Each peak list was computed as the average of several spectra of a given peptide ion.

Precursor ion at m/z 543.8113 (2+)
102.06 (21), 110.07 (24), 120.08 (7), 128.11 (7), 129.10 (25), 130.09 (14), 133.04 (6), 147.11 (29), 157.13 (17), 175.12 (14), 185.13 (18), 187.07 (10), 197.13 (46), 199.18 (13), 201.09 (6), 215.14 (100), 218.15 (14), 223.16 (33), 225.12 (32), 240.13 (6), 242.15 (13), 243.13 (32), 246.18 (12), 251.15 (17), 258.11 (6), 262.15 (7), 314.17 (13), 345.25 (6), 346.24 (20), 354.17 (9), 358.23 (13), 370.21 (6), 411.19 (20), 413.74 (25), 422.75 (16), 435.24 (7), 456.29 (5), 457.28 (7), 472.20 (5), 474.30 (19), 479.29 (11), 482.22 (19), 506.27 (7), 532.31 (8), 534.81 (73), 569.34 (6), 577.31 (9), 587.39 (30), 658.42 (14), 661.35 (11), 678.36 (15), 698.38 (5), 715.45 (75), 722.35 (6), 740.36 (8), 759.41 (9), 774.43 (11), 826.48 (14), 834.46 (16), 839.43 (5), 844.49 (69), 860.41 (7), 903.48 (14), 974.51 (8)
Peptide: ELEGALQKAK
Reliability: 99%
Other candidates: none
Elemental formula: C47H83N13O16
Monoisotopic mass: 1085.6081 Da
Intensity explained: 67%
Cleavages seen: 9 of 9
Order taken from the database: none
Labelled peaks: 215.14 (a2), 715.45 (y7), 534.81 (parent-H2O²⁺), 844.49 (y8), 243.13 (b2), 225.12 (b2-H2O), 587.39 (y5), 147.11 (y1), 129.10 (y1-H2O), 413.74 (y8-H2O²⁺), 102.06 (a1), 346.24 (y3), 411.19 (b4-H2O), 474.30 (y4), 482.22 (b5-H2O), 185.13 (int. AL), 157.13 (int. AL-CO), 422.75 (y8²⁺), 130.09 (y1-NH3), 218.15 (y2), 826.48 (y8-H2O), 658.42 (y6), 358.23 (y7²⁺), 242.15 (int. LQ), 479.29 (y9²⁺), 187.07 (int. EG), 354.17 (b3-H2O), 457.28 (y4-NH3), 370.21 (int. GALQ), 258.11 (int. EGA), 456.29 (y4-H2O)

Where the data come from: Organism: Homo sapiens. The experiment used HCD for fragmentation.